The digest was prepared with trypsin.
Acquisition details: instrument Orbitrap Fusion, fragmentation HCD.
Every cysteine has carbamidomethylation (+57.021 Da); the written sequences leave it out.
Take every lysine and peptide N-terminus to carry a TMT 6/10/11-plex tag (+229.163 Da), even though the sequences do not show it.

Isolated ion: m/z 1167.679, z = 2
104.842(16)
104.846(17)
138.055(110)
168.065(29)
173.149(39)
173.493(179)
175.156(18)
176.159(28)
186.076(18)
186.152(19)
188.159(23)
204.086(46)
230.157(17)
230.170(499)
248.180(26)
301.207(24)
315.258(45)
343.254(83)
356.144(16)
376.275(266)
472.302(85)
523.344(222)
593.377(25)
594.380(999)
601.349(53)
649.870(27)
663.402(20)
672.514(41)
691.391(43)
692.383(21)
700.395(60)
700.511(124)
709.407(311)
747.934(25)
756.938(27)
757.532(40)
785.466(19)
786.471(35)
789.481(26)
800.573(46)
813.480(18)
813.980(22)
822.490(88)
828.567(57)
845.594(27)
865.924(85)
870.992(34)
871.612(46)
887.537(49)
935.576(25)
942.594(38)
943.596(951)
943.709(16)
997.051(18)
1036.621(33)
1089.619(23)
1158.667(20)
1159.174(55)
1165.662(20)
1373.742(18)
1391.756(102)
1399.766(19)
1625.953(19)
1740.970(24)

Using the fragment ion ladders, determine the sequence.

Neutral mass 2333.343 Da (precursor m/z 1167.679, 2+).

y series from the C-terminal end, starting value H2O + H+ (19.018):
y1 376.275: +357.257 = K(+229.16)
y2 523.344: +147.069 = F
y3 594.380: +71.036 = A
y4 709.407: +115.027 = tentatively D
y5 822.490: +113.083 = L/I
y6 935.576: +113.086 = L/I
y7 1036.621: +101.045 = T
y8 1165.662: +129.041 = E
y10 1391.756: +226.094 = possibly E + P (order not shown)
Between the last y ion and the whole peptide (MH+): 942.59 = an unassigned stretch

b series, reading in from the N-terminus, initial value a proton (1.007):
b1 343.254: +342.247 = L/I with the terminal +229.16
b2 700.511: +357.257 = K(+229.16)
b3 757.532: +57.021 = G
b4 828.567: +71.035 = A
b5 943.596: +115.029 = D
b? 1625.953: +682.357 = an unassigned stretch
b? 1740.970: +115.017 = tentatively D
Step from the final b ion to the whole peptide (MH+ - H2O): 575.37 = an unassigned stretch

So far the sequence reads LKGAD(226.094 Da)ETLL(115.017 Da)AFK, with masses in place of the unread parts. Any L could be I.

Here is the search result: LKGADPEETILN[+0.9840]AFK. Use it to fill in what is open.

PE weighs 226.095, for the gap of 226.094.
N[+0.9840] weighs 115.027, for the gap of 115.017.
Calculated mass 2333.345 Da; observed 2333.343 Da.

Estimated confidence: firm, 99%
Identified fragments: [(594.380, "y3"), (943.596, "b5"), (230.170, "intact tag"), (709.407, "y4"), (376.275, "y1"), (523.344, "y2"), (700.511, "b2"), (1391.756, "y10"), (822.490, "y5"), (343.254, "b1"), (700.395, "b9^2+"), (828.567, "b4"), (1159.174, "precursor-17^2+"), (601.349, "int KGAD"), (800.573, "a4"), (315.258, "a1"), (691.391, "b9-18^2+"), (672.514, "a2"), (757.532, "b3"), (870.992, "b12^2+"), (1036.621, "y7"), (756.938, "b10^2+"), (649.870, "b8^2+"), (747.934, "b10-18^2+"), (935.576, "y6"), (1740.970, "b12"), (813.980, "b11^2+ isotope"), (692.383, "y4-17"), (1165.662, "y8"), (1158.667, "precursor-18^2+"), (1625.953, "b11"), (1373.742, "y10-18"), (813.480, "b11^2+"), (356.144, "int PEE")]